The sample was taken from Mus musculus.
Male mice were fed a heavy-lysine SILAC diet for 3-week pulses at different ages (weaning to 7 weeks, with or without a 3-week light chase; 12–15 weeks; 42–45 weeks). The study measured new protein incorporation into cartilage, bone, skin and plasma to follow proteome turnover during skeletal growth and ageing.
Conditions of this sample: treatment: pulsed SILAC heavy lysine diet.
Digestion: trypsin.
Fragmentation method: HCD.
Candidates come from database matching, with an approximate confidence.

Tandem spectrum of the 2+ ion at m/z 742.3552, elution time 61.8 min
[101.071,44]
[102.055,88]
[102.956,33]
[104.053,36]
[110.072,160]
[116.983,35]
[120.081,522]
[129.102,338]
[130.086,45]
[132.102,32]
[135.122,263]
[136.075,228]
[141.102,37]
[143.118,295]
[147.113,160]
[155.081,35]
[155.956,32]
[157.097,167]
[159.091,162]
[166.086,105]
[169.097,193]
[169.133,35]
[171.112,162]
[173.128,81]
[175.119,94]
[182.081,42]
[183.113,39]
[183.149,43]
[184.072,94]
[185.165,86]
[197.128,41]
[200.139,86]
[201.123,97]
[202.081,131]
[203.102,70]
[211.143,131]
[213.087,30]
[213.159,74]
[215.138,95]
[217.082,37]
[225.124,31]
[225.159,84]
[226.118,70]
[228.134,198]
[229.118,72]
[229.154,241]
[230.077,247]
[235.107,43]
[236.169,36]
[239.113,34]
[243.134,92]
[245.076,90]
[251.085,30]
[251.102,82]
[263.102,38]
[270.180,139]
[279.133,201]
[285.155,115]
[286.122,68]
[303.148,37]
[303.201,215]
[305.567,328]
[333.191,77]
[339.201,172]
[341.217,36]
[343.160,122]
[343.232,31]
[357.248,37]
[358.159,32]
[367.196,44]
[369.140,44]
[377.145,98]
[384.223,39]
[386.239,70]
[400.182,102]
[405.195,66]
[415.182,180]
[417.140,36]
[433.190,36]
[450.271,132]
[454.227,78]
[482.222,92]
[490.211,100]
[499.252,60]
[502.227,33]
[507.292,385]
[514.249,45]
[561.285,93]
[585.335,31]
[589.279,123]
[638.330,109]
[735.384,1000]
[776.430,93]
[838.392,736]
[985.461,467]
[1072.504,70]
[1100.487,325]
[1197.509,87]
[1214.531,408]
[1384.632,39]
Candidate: VGINDFCPMGFGVK (0.99)
Modifications: none
Calculated mass: 1482.6999 Da
Matched intensity: 61%
Cleavages seen: 12 of 13
Protein: Biglycan (Bgn, P28653)
Protein's organism: Mus musculus
Order not fixed by the main ion series: G12-V13
Fragment assignments:
104.05,immonium M
120.08,immonium F
129.10,a2
130.09,y1-NH3
143.12,internal-GI-CO
147.11,y1
157.10,b2
171.11,internal-GI
200.14,internal-IN-CO
202.08,internal-ND-CO
228.13,internal-IN
229.15,y2-NH3
230.08,internal-ND
235.11,internal-DF-CO
251.09,internal-FC
263.10,internal-DF
270.18,b3
285.16,internal-GIN
286.12,internal-PMG
303.20,y3
343.16,internal-IND
367.20,b4-NH3
377.15,internal-NDF
384.22,b4
400.18,internal-GIND
433.19,internal-PMGF
450.27,y4
482.22,b5-NH3
490.21,internal-PMGFG
499.25,b5
507.29,y5
589.28,internal-PMGFGV
638.33,y6
735.38,y7
838.39,y8
985.46,y9
1100.49,y10
1197.51,y11-NH3
1214.53,y11
1384.63,y13